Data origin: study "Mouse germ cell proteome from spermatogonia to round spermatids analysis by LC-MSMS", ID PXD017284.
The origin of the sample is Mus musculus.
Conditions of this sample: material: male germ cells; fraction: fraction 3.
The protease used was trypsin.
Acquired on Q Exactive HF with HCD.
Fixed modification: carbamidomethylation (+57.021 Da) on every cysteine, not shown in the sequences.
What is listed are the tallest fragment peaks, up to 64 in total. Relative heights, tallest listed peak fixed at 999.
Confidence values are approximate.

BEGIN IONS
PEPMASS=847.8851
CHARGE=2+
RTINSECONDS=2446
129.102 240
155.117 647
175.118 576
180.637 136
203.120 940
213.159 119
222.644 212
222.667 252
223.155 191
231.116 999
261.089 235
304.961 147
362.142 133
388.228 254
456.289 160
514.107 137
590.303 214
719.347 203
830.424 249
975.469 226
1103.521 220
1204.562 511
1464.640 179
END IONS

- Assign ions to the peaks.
  175.118  y1
203.120  a2
231.116  b2
261.089  internal ME
388.228  y3
590.303  y5
719.347  y6
975.469  y8
1103.521  y9
1204.562  y10
1464.640  y12

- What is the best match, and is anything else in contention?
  {"VMMETQQQEMANVR": 0.99}